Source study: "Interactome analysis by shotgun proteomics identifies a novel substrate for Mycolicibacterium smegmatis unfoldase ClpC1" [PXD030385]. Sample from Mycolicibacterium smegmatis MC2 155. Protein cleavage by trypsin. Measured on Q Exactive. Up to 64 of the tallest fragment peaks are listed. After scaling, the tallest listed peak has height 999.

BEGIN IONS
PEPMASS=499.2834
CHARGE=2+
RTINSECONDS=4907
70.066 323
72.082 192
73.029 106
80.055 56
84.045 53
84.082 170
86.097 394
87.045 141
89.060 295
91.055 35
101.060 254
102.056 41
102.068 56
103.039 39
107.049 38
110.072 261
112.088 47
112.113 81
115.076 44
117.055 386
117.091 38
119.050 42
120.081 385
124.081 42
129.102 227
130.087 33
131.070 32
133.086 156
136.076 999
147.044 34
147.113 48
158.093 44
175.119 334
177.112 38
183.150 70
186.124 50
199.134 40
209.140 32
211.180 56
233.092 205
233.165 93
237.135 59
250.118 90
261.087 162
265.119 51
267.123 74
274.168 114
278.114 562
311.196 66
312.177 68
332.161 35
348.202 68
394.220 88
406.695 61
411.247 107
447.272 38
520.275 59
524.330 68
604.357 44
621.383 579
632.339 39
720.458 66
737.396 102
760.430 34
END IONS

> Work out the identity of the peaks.
ion	m/z
imm(Y)	136.076
y5	621.383
b2	278.114
imm(L/I)	86.097
y1	175.119
imm(P)	70.066
imm(H)	110.072
imm(V)	72.082
b2-17	261.087
y3	411.247
a2	250.118
y3-17	394.220
PIH internal	348.202
y4	524.330
y6	720.458
y5^2	311.196
HV internal	237.135
imm(R-17)	112.088
y1-17	158.093
y5-17	604.357
VPIH internal	447.272
HV-28 internal	209.140

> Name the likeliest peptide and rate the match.
- YNVPIHVR, very high, 99%

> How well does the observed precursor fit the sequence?
We calculate m/z 499.2825, so the error is +1.8 ppm.

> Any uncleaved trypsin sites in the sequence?
No missed cleavages.

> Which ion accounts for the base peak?
Ion: imm(Y). m/z: 136.076. Corresponds to the immonium ion of tyrosine.

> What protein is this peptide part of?
Aspartokinase (ask, I7GFK4), residues 223 to 230.